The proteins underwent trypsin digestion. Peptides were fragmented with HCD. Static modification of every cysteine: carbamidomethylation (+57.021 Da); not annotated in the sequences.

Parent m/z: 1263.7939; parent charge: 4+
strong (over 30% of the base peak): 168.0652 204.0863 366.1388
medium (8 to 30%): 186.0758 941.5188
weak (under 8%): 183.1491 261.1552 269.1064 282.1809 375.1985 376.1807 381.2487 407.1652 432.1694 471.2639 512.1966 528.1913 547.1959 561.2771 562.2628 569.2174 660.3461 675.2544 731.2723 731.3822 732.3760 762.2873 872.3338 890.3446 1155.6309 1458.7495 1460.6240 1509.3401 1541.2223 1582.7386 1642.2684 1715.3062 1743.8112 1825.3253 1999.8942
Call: MHYDQSQPPYYN(+1971.72)VTAMNVPIAVWNGGK, fairly high
Modified residues: an N-glycan of composition HexNAc5Hex5Fuc1 on N12; Error: -0.9 ppm; Cleavages seen: 12 of 26
Peak assignments: 168.0652 is oxonium HexNAc-2H2O, 186.0758 is oxonium HexNAc-H2O, 204.0863 is oxonium HexNAc, 261.1552 is y3, 269.1064 is b2, 282.1809 is internal PIA, 366.1388 is oxonium HexHexNAc, 375.1985 is y4, 381.2487 is internal VPIA, 432.1694 is b3, 471.2639 is y9^2, 512.1966 is oxonium HexHexNAcFuc, 528.1913 is oxonium Hex2HexNAc, 547.1959 is b4, 561.2771 is y5, 660.3461 is y6, 675.2544 is b5, 731.3822 is y7, 762.2873 is b6, 872.3338 is b7-18, 890.3446 is b7, 941.5188 is y9, 1642.2684 is Y1^2, 1743.8112 is Y2^2